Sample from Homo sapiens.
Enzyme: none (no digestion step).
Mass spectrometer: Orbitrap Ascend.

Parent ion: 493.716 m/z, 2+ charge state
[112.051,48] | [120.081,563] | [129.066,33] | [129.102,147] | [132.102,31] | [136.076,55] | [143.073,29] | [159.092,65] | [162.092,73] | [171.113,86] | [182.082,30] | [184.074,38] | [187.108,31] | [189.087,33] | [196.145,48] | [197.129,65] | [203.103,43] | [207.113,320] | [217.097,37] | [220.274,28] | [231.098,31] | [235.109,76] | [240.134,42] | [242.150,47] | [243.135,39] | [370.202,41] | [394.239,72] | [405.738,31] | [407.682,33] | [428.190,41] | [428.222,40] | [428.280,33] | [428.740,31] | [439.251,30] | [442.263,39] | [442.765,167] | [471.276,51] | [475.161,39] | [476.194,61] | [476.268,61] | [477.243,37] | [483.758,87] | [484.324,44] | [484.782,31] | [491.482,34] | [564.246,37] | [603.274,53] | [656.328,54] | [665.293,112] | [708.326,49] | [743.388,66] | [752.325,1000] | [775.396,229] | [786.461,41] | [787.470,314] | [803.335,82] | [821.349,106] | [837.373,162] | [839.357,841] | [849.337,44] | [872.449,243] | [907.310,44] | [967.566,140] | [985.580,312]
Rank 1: FSSTREEM, 0.99
Share of listed intensity explained: 48%; Protein match: Oligophrenin-1 (OPHN1, O60890); Taxon: Homo sapiens; Neutral mass: 985.417 Da
Assignments:
y4	564.25
y5 +T	665.29
y6 +S	752.33
y7 +S	839.36
b2 +FS	235.11
b6	708.33
b7 +E	837.37
y7-H2O	821.35
b2-H2O	217.10
a2	207.11
internal-ST	189.09
immonium F	120.08